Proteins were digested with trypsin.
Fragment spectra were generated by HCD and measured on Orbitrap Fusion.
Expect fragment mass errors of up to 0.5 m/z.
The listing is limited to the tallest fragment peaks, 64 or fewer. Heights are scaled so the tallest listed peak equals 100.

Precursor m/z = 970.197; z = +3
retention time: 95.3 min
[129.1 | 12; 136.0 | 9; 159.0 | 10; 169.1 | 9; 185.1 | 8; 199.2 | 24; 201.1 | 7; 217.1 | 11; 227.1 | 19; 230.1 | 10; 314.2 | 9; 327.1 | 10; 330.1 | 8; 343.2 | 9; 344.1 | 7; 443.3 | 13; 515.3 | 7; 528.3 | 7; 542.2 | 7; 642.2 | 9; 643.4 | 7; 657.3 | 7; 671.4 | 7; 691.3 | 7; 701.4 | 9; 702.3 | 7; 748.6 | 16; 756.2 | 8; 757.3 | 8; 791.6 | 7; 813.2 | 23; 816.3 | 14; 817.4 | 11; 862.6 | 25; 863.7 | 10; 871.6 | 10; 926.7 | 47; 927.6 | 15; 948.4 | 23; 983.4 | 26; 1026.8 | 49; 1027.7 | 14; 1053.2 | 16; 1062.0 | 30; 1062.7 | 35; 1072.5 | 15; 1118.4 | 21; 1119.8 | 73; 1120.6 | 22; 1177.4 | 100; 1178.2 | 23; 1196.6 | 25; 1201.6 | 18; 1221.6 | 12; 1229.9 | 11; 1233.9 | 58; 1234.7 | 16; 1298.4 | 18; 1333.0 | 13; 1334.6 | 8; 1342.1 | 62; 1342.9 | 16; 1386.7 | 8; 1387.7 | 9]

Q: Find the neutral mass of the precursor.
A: M = (m/z − 1.00728) × 3 = 2907.569 Da.

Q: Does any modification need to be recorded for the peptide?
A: None to report.

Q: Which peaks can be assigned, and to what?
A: {"y4^2+": 230.1, "y11^2+": 642.2, "y12^2+": 691.3, "y13^2+": 748.6, "y14^2+": 813.2, "y15^2+": 862.6, "y16^2+": 926.7, "y17^2+": 983.4, "y18^2+": 1026.8, "y19^2+": 1062.0, "y20^2+": 1119.8, "y21^2+": 1177.4, "y22^2+": 1233.9, "y23^2+": 1298.4, "y24^2+": 1342.1, "b2": 227.1, "b3": 314.2, "b4": 443.3, "b6": 671.4, "y19-H2O^2+": 1053.2, "a2": 199.2, "a5": 528.3, "y3-NH3 or y6^2+": 343.2}

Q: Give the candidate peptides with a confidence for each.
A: LLSELDDASLQVENVREQAIILVNAR
Match confidence: 99%
Other candidates: none

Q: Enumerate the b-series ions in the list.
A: b2, b3, b4 and b6.

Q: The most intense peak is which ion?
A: What appears at m/z 1177.4 is y21^2+, namely the last 21 residues (DDASLQVENVREQAIILVNAR), charge 2+.